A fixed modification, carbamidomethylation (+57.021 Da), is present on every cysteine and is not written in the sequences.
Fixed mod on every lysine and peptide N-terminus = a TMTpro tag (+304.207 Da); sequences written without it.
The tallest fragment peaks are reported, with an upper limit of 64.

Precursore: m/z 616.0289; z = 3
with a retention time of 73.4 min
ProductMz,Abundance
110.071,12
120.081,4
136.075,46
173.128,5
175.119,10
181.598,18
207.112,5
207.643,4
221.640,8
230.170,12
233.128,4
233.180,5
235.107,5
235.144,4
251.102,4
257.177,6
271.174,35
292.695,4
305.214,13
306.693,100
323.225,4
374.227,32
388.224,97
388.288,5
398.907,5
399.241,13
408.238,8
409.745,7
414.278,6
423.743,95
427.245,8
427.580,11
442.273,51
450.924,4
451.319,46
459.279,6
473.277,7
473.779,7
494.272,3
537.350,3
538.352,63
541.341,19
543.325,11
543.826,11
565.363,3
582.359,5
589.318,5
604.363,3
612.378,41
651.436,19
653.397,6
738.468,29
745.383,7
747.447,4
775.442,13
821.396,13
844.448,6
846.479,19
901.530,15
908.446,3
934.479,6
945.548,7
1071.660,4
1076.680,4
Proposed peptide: HVAYAVYSLSK (prob. 99%)
Formula: C74[13C]14H138N16[15N]4O22; Theoretical neutral mass: 1845.0646 Da; Precursor error: +0.2 ppm; Explained intensity: 74%; Backbone bonds with an ion: 10 of 10; Neutral mass: 1845.065 Da; Order not shown by the fragments: none
Marked peaks: y1+ = 451.32 | y2+ = 538.35 | y3+ = 651.44 | y4+ = 738.47 | y5+ = 901.53 | b1+ = 442.27 | b1++ = 221.64 | b2+ = 541.34 | b2++ = 271.17 | b3+ = 612.38 | b3++ = 306.69 | b4+ = 775.44 | b4++ = 388.22 | b5+ = 846.48 | b5++ = 423.74 | b6+ = 945.55 | b6++ = 473.28 | b8-H2O++ = 589.32 | a1+ = 414.28 | a4+ = 747.45 | AY-CO internal = 207.11 | AY internal = 235.11 | YS internal = 251.10 | Imm-H = 110.07 | Imm-Y = 136.08 | cleaved tag = 305.21 | b6++ iso1 = 473.78

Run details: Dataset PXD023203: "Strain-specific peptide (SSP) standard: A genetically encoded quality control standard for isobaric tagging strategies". Origin (species): Mus musculus. A TMTpro 16-plex reference sample built from liver proteomes of eight genetically divergent mouse strains serves as a standard to measure reporter-ion interference, using peptides carrying strain-specific missense variants. The same mixed standard was injected in triplicate with three acquisition methods (high-resolution MS2, SPS-MS3, real-time-search MS3), each with and without FAIMS ion mobility. Conditions of this sample: material: liver; mixed channels: liver from 8 mouse strains (129S1/SvImJ, A/J, C57BL/6J, CAST/EiJ, NOD/ShiLtJ, NZO/HlLtJ, PWK/PhJ, WSB/EiJ). Cleavage enzyme: trypsin. MS/MS on Orbitrap Eclipse, fragmentation by HCD.